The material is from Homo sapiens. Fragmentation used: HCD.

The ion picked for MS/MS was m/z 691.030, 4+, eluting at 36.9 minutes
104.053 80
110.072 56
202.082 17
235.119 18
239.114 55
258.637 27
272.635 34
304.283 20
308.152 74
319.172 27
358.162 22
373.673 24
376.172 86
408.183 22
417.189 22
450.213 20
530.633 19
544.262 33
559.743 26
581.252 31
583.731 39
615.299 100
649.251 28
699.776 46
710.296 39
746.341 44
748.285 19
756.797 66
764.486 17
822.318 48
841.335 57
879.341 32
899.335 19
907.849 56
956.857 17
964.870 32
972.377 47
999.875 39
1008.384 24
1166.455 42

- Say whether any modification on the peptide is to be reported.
  Negative.

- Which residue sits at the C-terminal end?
  R, that is, arginine.

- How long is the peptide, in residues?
  25 residues.

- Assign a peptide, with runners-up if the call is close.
  THHPAAMSNGNMNTMGHMMEMMGSR
Probability: 99%
Not ruled out: none in contention

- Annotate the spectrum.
  M immonium 104.053 | H immonium 110.072 | internal-SN 202.082 | internal-HP 235.119 | b2 239.114 | b5++ 272.635 | b6++ 308.152 | y3 319.172 | b3-H2O 358.162 | b7++ 373.673 | b3 376.172 | b8-H2O++ 408.183 | b8++ 417.189 | y4 450.213 | b5 544.262 | b11++ 559.743 | y5 581.252 | y10++ 583.731 | b6 615.299 | y11++ 649.251 | y12++ 699.776 | y6 710.296 | b7 746.341 | y13-NH3++ 748.285 | y13++ 756.797 | y14++ 822.318 | y7 841.335 | y15++ 879.341 | y16-NH3++ 899.335 | y16++ 907.849 | y17++ 964.870 | y8 972.377 | y18-NH3++ 999.875 | y18++ 1008.384 | y10 1166.455

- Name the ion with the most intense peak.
  m/z 615.299 is due to b6, that is, the first 6 residues (THHPAA), charge 1+.

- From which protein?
  Cyclic AMP-responsive element-binding protein 5 (CREB5, Q02930), residues 241 to 265.

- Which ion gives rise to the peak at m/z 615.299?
  m/z 615.299 = b6; the first 6 residues (THHPAA), charge 1+.

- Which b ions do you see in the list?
  b2, b3, b5, b6, b7, b8 and b11.